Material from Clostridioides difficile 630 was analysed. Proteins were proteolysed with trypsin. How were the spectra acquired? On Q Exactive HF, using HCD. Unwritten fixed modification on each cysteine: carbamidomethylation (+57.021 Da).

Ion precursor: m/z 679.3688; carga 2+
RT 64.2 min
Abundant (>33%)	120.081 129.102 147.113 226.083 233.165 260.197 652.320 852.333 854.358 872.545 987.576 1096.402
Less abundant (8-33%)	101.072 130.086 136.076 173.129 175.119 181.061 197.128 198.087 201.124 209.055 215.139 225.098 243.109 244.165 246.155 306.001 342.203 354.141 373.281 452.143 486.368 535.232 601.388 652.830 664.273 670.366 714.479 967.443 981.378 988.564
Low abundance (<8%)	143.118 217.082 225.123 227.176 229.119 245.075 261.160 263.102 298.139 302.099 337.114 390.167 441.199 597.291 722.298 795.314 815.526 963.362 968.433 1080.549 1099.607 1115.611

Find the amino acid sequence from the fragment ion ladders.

With m/z 679.3688 and charge 2+, the precursor has a neutral mass of 1356.723 Da.

In the y series, reading runs from the C-terminus and begins at water plus a proton (19.018):
y1 147.113: +128.095 = K
y2 260.197: +113.084 = L/I
y3 373.281: +113.084 = L/I
y4 486.368: +113.087 = L/I
y5 601.388: +115.020 = D
y6 714.479: +113.091 = L/I
y7 815.526: +101.047 = T
y8 872.545: +57.019 = G
y9 987.576: +115.031 = D
Between the last y ion and the whole peptide (MH+): 370.15 = an open gap

From these steps alone: <370.15>DGTLDLLLK. I and L are not distinguished.

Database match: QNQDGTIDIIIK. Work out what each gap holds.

370.15: QNQ, 370.160 by calculation
Total: 1356.725 Da calculated, 1356.723 Da from the precursor.

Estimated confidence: near certain
Labelled peaks: {"y1": 147.113, "y1-H2O": 129.102, "y2": 260.197, "b2-NH3": 226.083, "b8-H2O": 854.358, "y8": 872.545, "y9": 987.576, "y5": 601.388, "y3": 373.281, "y4": 486.368, "b9-H2O": 967.443, "y1-NH3": 130.086, "b2": 243.109, "y6": 714.479, "precursor-H2O^2": 670.366, "int TI": 215.139, "b3-NH3": 354.141, "a1": 101.072, "int IDI": 342.203, "b2-H2O": 225.098, "int TI-H2O": 197.128, "int ID-CO": 201.124, "b10-H2O": 1080.549, "int ID": 229.119, "y7": 815.526, "b9-NH3": 968.433, "int II": 227.176}
Further peaks fit a co-eluting peptide: LFDEGMECEAR [z=2] - y1 175.119, y2 246.155, b2 261.160, y4 535.232, y5 664.273, y6 795.314, y7 852.333, y8 981.378, y9 1096.402